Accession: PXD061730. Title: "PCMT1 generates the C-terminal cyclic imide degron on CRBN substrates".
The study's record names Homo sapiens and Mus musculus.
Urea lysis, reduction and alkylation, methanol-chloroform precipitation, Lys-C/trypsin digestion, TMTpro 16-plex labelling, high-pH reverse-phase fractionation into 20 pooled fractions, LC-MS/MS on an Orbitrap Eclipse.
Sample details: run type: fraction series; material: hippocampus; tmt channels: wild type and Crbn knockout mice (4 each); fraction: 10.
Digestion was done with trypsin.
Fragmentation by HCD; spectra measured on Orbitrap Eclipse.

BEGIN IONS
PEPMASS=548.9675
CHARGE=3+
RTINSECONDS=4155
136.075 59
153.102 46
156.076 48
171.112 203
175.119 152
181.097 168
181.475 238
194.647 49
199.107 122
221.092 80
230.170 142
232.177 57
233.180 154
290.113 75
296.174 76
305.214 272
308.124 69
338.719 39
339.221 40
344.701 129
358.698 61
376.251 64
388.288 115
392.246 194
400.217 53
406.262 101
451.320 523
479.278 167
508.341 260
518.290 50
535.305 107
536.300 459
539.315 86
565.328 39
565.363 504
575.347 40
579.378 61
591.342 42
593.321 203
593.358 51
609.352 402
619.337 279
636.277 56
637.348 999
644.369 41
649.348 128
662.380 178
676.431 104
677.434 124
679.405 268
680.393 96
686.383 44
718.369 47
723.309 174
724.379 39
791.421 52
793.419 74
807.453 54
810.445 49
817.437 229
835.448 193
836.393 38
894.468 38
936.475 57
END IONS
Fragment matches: int TP-CO 171.112, int TP-H2O 181.097, int TP 199.107, cleaved tag 305.214, b1 392.246, y1 451.320, b2 479.278, y2 508.341, b3-H2O 518.290, b3 536.300, y3 565.363, a4 609.352, b4-H2O 619.337, b4 637.348, y4-NH3 662.380, y4 679.405, y5-NH3 793.419, a6 807.453, y5 810.445, b6-H2O 817.437, b6 835.448, y6-NH3 894.468
Possible sequences:
- [+304.2071]-SSGTPTMNGGK[+304.2071], confident, 99%
PTMs: a TMTpro tag on the N-terminus and a TMTpro tag on K11 | Elemental formula: C56[13C]14H119N15[15N]4O23S | Calculated monoisotopic mass: 1643.8798 Da | Error: +0.5 ppm | Share of listed intensity explained: 62% | Order not fixed by the main ion series: P5-T6